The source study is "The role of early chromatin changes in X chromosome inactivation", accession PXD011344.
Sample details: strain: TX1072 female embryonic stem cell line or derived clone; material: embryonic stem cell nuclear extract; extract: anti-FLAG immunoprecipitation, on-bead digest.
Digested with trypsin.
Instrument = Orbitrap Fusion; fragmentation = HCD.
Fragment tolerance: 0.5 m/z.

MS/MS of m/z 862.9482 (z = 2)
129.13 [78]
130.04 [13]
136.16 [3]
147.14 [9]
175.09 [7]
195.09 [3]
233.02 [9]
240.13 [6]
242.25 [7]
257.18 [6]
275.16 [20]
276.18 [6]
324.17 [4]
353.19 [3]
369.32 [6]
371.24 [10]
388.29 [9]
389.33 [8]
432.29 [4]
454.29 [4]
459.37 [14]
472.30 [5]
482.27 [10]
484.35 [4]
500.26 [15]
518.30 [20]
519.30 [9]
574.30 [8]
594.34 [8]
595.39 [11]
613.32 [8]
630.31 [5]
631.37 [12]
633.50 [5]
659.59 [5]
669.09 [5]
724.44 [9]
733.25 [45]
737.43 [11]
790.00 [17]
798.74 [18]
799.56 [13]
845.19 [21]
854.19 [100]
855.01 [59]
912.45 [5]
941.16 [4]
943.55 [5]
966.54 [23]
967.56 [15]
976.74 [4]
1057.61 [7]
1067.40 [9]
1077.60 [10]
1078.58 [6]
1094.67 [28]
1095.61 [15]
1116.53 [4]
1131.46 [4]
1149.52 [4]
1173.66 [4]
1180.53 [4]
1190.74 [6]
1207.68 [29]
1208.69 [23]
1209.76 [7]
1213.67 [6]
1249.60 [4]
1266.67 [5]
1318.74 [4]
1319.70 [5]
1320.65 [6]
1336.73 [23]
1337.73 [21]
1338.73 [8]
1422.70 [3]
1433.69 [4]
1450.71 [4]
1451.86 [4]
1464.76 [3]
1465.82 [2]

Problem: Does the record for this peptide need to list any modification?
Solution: No.

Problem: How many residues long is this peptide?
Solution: Residue count: 14.

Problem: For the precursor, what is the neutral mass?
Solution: From (m/z − 1.00728) × 2 we get 1723.882 Da.

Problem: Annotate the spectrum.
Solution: 129.13 (y1-18) | 136.16 (immonium Y) | 147.14 (y1) | 233.02 (a2) | 257.18 (y2-18) | 275.16 (y2) | 371.24 (b3-18 or y3-17) | 388.29 (y3) | 459.37 (y4) | 500.26 (b4-18) | 518.30 (b4) | 519.30 (b4+i) | 574.30 (y5) | 595.39 (y10-18^2) | 613.32 (b5-18) | 631.37 (b5) | 733.25 (y12^2) | 737.43 (y6) | 798.74 (y13^2) | 854.19 (prec-18^2) | 966.54 (y8) | 967.56 (y8+i) | 1077.60 (y9-17) | 1078.58 (y9-17+i) | 1094.67 (y9) | 1095.61 (y9+i) | 1190.74 (y10-17) | 1207.68 (y10) | 1208.69 (y10+i) | 1249.60 (b10-17) | 1266.67 (b10) | 1318.74 (y11-18) | 1320.65 (b11-17) | 1336.73 (y11) | 1337.73 (y11+i) | 1422.70 (a12) | 1433.69 (b12-17) | 1450.71 (b12) | 1464.76 (y12) | 1465.82 (y12+i)

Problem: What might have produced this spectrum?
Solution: EMKELQTQYDALKK 99%

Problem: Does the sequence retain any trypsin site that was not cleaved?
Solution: 2 missed: after K3 and K13.

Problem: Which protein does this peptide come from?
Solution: Unconventional myosin-XVIIIa (Myo18a, Q9JMH9), residues 1321 to 1334.